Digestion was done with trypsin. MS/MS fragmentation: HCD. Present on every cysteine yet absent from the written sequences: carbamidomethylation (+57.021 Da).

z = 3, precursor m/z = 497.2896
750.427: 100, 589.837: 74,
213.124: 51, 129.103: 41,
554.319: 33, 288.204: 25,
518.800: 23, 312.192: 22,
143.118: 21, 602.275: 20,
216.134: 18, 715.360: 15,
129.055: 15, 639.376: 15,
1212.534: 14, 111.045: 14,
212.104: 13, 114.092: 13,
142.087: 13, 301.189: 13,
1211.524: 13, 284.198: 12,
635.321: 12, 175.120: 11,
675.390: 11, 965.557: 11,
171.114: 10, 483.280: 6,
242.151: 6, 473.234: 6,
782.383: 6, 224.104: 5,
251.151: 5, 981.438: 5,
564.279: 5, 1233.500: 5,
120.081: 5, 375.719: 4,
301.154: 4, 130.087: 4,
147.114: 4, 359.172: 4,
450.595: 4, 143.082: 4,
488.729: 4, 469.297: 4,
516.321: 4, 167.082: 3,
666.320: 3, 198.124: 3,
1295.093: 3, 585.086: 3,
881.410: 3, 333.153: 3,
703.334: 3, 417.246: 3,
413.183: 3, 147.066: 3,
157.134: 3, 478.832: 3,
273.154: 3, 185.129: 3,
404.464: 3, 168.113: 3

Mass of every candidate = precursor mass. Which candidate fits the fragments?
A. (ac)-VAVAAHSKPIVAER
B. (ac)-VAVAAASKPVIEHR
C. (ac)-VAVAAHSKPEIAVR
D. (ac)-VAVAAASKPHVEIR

Result: D, (ac)-VAVAAASKPHVEIR. Matches among the b and y ions: 8 for A, 12 for B, 8 for C and 15 for D.

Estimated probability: 99%
Annotation: a1 = 114.09 | b1 = 142.09 | int AA = 143.08 | int AV-CO = 143.12 | int AV = 171.11 | y1 = 175.12 | a2 = 185.13 | int SK-H2O = 198.12 | b2 = 213.12 | int SK = 216.13 | int AVA = 242.15 | a3 = 284.20 | y2 = 288.20 | int AAAS = 301.15 | b3 = 312.19 | y6++ = 375.72 | y3 = 417.25 | y8++ = 483.28 | y4 = 516.32 | y9++ = 518.80 | y10++ = 554.32 | y11++ = 589.84 | y12++ = 639.38 | y6 = 750.43 | y8 = 965.56